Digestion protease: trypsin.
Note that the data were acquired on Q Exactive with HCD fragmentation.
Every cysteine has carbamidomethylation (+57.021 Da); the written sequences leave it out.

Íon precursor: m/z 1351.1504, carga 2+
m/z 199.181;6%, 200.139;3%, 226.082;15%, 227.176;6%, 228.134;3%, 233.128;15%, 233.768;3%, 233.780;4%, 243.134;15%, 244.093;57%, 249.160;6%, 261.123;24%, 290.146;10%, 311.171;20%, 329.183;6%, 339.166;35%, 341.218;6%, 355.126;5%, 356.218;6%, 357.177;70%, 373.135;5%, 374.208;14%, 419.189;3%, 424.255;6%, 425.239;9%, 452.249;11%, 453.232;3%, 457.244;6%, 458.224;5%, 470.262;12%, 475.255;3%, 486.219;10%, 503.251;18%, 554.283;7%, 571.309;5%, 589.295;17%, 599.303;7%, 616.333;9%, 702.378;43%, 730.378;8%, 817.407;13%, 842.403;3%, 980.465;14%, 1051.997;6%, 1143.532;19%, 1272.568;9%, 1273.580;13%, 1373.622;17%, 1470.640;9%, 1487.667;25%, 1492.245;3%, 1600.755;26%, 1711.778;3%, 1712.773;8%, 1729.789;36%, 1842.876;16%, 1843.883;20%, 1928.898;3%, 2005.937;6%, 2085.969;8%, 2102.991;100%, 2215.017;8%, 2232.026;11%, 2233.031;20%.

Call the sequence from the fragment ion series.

The neutral mass calculated from the precursor m/z 1351.1504 and charge 2+ is 2700.286 Da.

Starting from water plus a proton (19.018), the y series reads from the C-terminus:
y2 290.146: +271.128 = maybe D + R; order not shown
y3 419.189: +129.043 = E
y5 589.295: +170.106 = maybe A + V, or G + L/I; order not shown
y6 702.378: +113.083 = L/I
y7 817.407: +115.029 = D
y8 980.465: +163.058 = Y
y9 1143.532: +163.067 = Y
y10 1272.568: +129.036 = E
y11 1373.622: +101.054 = T
y12 1487.667: +114.045 = N
y13 1600.755: +113.088 = L/I
y14 1729.789: +129.034 = E
y15 1842.876: +113.087 = L/I
y16 2005.937: +163.061 = Y
y17 2102.991: +97.054 = P
y18 2232.026: +129.035 = E
What remains between the final y ion and the whole peptide (MH+)? 469.27 = an unassigned stretch

The b series is read from the N-terminus and starts from a proton (1.007):
b2 244.093: +243.086 = maybe D + Q, or E + N, or G + W; order not shown
b3 357.177: +113.084 = L/I
b4 470.262: +113.085 = L/I
b5 599.303: +129.041 = E

Result: [gap 243.086]LLEPYLELNTEYYDL[gap 170.106]E[gap 271.128], incomplete where a mass is shown. L stands for leucine or isoleucine, which have the same mass.

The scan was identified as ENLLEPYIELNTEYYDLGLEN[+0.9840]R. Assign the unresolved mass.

The gap of 243.086 is EN, calculated 243.086.
The gap of 170.106 is GL, calculated 170.106.
The gap of 271.128 is N[+0.9840]R, calculated 271.128.
The peptide's calculated mass is 2700.281 Da.

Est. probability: 0.99
Annotation: 199.181 [int. LL-CO], 200.139 [int. NL-CO], 226.082 [b2-H2O+], 227.176 [int. LL], 228.134 [int. NL], 233.128 [int. PY-CO], 243.134 [int. LE], 244.093 [b2+], 261.123 [int. PY], 290.146 [y2+], 329.183 [a3+], 339.166 [b3-H2O+], 341.218 [int. NLL], 356.218 [int. LLE], 357.177 [b3+], 374.208 [int. PYI], 419.189 [y3+], 452.249 [b4-H2O+], 453.232 [b4-NH3+], 458.224 [int. ELNT], 470.262 [b4+], 503.251 [int. LEPY], 571.309 [a5+], 589.295 [y5+], 599.303 [b5+], 616.333 [int. PYIEL], 702.378 [y6+], 730.378 [int. PYIELN], 817.407 [y7+], 980.465 [y8+], 1051.997 [y17++], 1143.532 [y9+], 1272.568 [y10+], 1273.580 [y10+ M+1], 1373.622 [y11+], 1470.640 [y12-NH3+], 1487.667 [y12+], 1600.755 [y13+], 1711.778 [y14-H2O+], 1712.773 [y14-NH3+], 1729.789 [y14+], 1842.876 [y15+], 1843.883 [y15+ M+1], 2005.937 [y16+], 2085.969 [y17-NH3+], 2102.991 [y17+], 2215.017 [y18-NH3+], 2232.026 [y18+], 2233.031 [y18+ M+1]